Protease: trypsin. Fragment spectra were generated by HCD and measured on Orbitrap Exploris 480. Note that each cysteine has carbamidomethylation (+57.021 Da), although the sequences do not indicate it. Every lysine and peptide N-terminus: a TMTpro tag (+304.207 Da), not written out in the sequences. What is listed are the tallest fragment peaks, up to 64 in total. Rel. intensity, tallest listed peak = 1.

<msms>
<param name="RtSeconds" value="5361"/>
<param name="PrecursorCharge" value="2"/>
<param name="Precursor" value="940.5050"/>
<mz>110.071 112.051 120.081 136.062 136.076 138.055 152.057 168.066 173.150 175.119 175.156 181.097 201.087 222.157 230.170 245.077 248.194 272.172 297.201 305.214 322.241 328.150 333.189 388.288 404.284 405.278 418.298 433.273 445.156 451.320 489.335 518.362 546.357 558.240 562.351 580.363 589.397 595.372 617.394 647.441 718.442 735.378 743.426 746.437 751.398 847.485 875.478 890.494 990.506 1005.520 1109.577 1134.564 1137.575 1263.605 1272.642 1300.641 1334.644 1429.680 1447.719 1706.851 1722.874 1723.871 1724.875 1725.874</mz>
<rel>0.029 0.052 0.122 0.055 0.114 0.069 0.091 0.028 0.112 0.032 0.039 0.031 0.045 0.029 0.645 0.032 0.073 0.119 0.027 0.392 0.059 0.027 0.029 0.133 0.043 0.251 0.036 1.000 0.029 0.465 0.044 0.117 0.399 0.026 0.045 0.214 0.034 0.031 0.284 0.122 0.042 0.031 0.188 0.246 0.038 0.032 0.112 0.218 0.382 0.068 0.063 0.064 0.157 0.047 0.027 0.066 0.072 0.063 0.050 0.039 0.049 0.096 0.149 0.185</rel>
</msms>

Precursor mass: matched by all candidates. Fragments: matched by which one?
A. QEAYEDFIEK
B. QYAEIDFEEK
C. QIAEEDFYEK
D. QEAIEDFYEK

Candidate C.

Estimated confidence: probable
Assignments:
Imm-F 120.081
Imm-Y 136.076
internal-AE 201.087
internal-ED 245.077
intact tag 305.214
a1 405.278
b1 433.273
internal-AEED 445.156
y1 451.320
a2 518.362
b2 546.357
y2-H2O 562.351
y2 580.363
a3 589.397
b3 617.394
a4 718.442
y3 743.426
b4 746.437
a5 847.485
b5 875.478
y4 890.494
b6 990.506
y5 1005.520
a7 1109.577
y6 1134.564
b7 1137.575
y7 1263.605
a8 1272.642
b8 1300.641
y8 1334.644
b9 1429.680
y9 1447.719